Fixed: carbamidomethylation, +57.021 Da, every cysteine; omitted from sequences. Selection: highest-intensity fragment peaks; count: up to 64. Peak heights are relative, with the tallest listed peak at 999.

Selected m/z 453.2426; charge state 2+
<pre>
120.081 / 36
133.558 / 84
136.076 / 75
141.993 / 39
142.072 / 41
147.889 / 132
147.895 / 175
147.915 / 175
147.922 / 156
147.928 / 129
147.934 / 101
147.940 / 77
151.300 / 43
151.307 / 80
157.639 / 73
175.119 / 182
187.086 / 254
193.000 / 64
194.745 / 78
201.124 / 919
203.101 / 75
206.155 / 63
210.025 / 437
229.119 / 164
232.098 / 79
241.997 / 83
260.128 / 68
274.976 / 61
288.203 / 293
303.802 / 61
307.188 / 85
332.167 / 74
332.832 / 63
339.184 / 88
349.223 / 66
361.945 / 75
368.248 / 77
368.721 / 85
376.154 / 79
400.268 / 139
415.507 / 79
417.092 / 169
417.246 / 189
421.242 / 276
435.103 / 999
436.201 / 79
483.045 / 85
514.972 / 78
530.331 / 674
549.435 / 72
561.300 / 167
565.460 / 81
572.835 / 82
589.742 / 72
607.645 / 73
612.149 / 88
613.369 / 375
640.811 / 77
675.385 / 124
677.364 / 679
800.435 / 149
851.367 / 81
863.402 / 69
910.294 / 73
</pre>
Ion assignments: 201.12 -> a(2), 677.36 -> y(5), 530.33 -> y(4), 613.37 -> y(5)-CH4SO, 288.20 -> y(2), 421.24 -> prec-CH4SO++, 417.25 -> y(3), 175.12 -> y(1), 229.12 -> b(2), 339.18 -> y(5)++, 307.19 -> y(5)-CH4SO++, 376.15 -> b(3)
Sequences that fit:
* DLM[Oxidation]LELR - 99%
Elemental formula: C38H68N10O13S; Precursor error: +2.0 ppm; Protein: ABC transproter, ATP-binding protein (cbdbA834, A0A916NUZ5); Species: Dehalococcoides mccartyi; Neutral mass: 904.471 Da; Order not fixed by the main ion series: D1-L2

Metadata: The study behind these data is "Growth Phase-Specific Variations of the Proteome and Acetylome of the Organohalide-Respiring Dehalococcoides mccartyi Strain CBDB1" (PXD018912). The sample was taken from Dehalococcoides mccartyi CBDB1. Conditions of this sample: strain: CBDB1; material: cells; medium: carbonate-buffered synthetic medium with acetate, hydrogen and 1,2,3-trichlorobenzene. Protease used: trypsin.